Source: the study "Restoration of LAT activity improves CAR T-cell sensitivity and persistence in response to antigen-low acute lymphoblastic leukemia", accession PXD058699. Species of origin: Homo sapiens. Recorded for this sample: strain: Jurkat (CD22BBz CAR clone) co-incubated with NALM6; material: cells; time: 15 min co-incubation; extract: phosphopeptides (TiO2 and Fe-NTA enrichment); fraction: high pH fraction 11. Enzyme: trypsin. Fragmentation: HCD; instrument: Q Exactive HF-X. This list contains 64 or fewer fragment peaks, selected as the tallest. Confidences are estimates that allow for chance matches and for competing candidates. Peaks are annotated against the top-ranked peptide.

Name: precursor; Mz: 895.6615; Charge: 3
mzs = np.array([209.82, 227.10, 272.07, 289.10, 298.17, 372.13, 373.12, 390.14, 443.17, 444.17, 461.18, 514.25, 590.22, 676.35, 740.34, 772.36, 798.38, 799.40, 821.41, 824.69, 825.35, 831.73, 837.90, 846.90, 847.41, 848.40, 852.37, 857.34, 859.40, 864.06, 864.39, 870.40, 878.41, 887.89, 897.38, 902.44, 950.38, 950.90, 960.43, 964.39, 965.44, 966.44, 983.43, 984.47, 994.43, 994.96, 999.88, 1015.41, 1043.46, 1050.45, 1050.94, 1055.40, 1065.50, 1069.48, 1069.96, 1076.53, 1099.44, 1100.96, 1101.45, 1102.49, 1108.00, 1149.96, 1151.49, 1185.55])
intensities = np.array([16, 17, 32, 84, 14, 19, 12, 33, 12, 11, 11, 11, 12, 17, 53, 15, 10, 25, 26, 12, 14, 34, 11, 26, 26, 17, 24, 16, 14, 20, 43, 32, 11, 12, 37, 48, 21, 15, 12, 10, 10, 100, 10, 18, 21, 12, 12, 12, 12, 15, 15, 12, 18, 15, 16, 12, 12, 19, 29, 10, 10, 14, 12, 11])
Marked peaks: y2 = 298.17 | y4 = 514.25 | y6 = 740.34 | y8 = 966.44 | y9 = 1065.50 | b2 = 289.10 | b3 = 390.14 | b4 = 461.18 | b5 = 590.22 | y6-CH4SO = 676.35 | y7-NH3 = 852.37 | y8-CH4SO = 902.44 | y19-H3PO4^2 = 1099.44 | y20-H3PO4^2 = 1149.96 | b2-NH3 = 272.07 | b3-H2O = 372.13 | b3-NH3 = 373.12 | b4-H2O = 443.17
Peptide matches: {"C(cam)QTAEADS(ph)ES(ph)DHEVPEPESEM(ox)K(+4)": "90%"}
Mods: carbamidomethylation on C1, phosphorylation on S8, phosphorylation on S10, oxidation on M21 and a SILAC label on K22 | Chemical formula: C99H151[2H]4N27O52P2S2 | Precursor error: +5.4 ppm | Share of listed intensity explained: 40% | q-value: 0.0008 | Protein match: Condensin complex subunit 3 (NCAPG, Q9BPX3) | Position in protein: 966-987 | Protein's organism: Homo sapiens | Stretches of unproven order: C1-Q2, A6-E13, P15-E16, P17-E18, S19-E20, M21-K22